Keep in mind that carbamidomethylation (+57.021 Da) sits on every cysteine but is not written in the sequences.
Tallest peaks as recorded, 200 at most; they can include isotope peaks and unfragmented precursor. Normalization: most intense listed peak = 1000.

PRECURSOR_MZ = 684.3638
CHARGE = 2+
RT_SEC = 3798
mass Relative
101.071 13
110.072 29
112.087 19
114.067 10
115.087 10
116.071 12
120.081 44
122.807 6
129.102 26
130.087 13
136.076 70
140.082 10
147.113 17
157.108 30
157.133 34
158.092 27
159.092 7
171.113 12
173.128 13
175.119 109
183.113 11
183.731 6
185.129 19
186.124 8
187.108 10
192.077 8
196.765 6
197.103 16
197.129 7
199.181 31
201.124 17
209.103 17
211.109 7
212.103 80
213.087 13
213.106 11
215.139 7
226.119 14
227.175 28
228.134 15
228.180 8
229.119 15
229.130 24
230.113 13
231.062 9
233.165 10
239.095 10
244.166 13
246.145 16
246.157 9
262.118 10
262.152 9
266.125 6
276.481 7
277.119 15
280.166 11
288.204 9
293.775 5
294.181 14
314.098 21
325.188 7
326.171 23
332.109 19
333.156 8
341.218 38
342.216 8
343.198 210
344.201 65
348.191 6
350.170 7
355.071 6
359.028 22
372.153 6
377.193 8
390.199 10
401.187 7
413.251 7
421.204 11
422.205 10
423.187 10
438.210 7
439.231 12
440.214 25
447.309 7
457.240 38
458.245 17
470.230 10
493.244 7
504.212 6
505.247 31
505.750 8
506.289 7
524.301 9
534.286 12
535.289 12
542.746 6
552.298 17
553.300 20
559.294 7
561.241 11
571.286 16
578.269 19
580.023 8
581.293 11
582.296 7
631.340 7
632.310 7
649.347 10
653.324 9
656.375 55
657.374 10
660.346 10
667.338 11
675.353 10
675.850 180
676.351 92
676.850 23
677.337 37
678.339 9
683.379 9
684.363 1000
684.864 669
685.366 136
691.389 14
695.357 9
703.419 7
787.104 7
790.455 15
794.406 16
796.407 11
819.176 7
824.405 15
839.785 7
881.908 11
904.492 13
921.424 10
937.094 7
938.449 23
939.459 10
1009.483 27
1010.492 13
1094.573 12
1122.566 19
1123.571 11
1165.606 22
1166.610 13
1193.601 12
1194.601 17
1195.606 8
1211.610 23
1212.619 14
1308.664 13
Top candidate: RGYSNVFNALAR
Estimated confidence: 0.99
Formula: C60H94N20O17 | Calculated monoisotopic mass: 1366.7106 Da | Precursor error: +1.8 ppm | Bond coverage: 10 of 11 | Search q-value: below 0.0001 | Protein match: Mitochondrial 2-oxoglutarate/malate carrier protein (slc25a11, A0A8P4K1L3) | Order taken from the database: G2-Y3
Ions assigned: 112.087 = imm R-NH3; 120.081 = imm F; 136.076 = imm Y; 157.108 = y1-H2O+; 158.092 = y1-NH3+; 175.119 = y1+; 197.103 = b2-NH3+; 229.130 = y2-NH3+; 246.157 = y2+; 333.156 = internal-FNA; 342.216 = y3-NH3+; 377.193 = b3+; 413.251 = y4-NH3+; 505.247 = b9++; 505.750 = b9++ isotope; 561.241 = b5-NH3+; 578.269 = b5+; 675.353 = precursor-H2O++; 675.850 = precursor-NH3++; 676.351 = precursor-NH3++ isotope; 676.850 = precursor-NH3++ 2nd isotope; 677.337 = b6+; 678.339 = b6+ isotope; 684.363 = precursor++; 684.864 = precursor++ isotope; 685.366 = precursor++ 2nd isotope; 691.389 = y6+; 790.455 = y7+; 796.407 = a7+; 824.405 = b7+; 904.492 = y8+; 921.424 = b8-NH3+; 938.449 = b8+; 939.459 = b8+ isotope; 1009.483 = b9+; 1010.492 = b9+ isotope; 1094.573 = a10+; 1122.566 = b10+; 1123.571 = b10+ isotope; 1165.606 = a11+; 1166.610 = a11+ isotope; 1193.601 = b11+; 1194.601 = y11-NH3+; 1195.606 = y11-NH3+ isotope; 1211.610 = y11+; 1212.619 = y11+ isotope

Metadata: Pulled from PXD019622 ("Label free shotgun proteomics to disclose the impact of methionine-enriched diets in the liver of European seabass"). The sample is from Dicentrarchus labrax. Sample details: material: liver; time: 85 days of feeding. Protein cleavage by trypsin. Measurements were performed with Q Exactive as the instrument.